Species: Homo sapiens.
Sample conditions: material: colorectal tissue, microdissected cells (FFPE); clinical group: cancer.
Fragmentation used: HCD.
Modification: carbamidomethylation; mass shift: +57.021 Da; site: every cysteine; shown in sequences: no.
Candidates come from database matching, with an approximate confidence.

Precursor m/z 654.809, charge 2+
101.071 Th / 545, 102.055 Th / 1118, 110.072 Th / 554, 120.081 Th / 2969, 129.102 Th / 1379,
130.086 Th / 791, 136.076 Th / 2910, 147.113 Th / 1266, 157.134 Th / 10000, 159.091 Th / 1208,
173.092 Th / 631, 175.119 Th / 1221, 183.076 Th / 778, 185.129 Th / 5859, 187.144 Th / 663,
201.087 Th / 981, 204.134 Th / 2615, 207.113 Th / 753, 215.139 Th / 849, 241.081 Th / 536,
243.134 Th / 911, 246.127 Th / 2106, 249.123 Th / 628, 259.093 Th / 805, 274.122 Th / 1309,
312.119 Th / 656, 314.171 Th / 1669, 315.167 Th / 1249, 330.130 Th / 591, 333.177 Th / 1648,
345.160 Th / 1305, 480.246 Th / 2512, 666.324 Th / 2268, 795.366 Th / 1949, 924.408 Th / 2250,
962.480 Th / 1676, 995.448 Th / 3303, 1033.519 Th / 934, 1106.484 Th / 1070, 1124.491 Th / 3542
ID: ALEAEEWFEGK
P(correct): 0.99
Chemical formula: C60H85N13O20
Calculated mass: 1307.6034 Da
Cleavages seen: 9 of 10
Source protein: Coronin-1C (CORO1C, Q9ULV4)
Protein positions: 371-381
Taxon: Homo sapiens
Ions assigned:
| m/z | ion |
|---|---|
| 147.113 | y1 |
| 204.134 | y2 |
| 333.177 | y3 |
| 480.246 | y4 |
| 666.324 | y5 |
| 795.366 | y6 |
| 924.408 | y7 |
| 995.448 | y8 |
| 1124.491 | y9 |
| 185.129 | b2 |
| 314.171 | b3 |
| 129.102 | y1-H2O |
| 130.086 | y1-NH3 |
| 315.167 | y3-H2O |
| 1106.484 | y9-H2O |
| 157.134 | a2 |
| 173.092 | internal EA-CO |
| 183.076 | internal EA-H2O |
| 201.087 | internal EA |
| 215.139 | internal LE-CO |
| 241.081 | internal EE-H2O |
| 243.134 | internal LE |
| 259.093 | internal EE |
| 312.119 | internal EAE-H2O |
| 330.130 | internal EAE |
| 102.055 | immonium E |
| 120.081 | immonium F |
| 159.091 | immonium W |